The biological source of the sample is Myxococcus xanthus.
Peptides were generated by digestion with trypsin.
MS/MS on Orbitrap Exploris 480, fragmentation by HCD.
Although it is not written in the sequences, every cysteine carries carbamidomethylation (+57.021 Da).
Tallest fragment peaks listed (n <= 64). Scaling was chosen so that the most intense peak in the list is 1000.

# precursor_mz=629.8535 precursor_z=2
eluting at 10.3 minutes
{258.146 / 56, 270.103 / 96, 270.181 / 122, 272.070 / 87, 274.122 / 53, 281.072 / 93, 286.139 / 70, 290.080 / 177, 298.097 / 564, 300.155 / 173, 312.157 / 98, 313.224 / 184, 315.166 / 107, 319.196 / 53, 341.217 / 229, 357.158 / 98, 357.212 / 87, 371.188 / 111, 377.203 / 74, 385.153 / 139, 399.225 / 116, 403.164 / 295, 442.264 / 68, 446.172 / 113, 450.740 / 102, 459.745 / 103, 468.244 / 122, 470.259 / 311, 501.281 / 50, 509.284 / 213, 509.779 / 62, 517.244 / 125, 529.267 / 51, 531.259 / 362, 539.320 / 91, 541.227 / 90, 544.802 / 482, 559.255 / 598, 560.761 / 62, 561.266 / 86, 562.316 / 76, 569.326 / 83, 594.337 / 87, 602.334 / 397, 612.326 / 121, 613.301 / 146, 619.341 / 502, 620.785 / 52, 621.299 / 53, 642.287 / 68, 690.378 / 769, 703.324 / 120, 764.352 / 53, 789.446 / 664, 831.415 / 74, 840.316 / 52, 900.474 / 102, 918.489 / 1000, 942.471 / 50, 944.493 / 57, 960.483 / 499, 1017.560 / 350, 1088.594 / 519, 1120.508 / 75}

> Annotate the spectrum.
y3 (377.20); y5 (562.32); y6 (619.34); y7 (690.38); y8 (789.45); y9 (918.49); y9++ (459.75); y10 (1017.56); y10++ (509.28); y11 (1088.59); y11++ (544.80); y12++ (594.34); b4 (341.22); b5 (470.26); b6 (569.33); y2-H2O (258.15); y9-H2O (900.47); y9-H2O++ (450.74); a4 (313.22); a5 (442.26); internal-VAV (270.18); internal-AVE (300.16); internal-VAVE (399.23)

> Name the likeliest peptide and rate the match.
AVAVEVAGGKTEK (confidence 0.99)
Probable second peptide in the scan: HCPVCDAVATK, charge 2, m/z 629.29; its peaks: b2 (298.10); y3 (319.20); b7 (840.32); y9 (960.48); y10 (1120.51)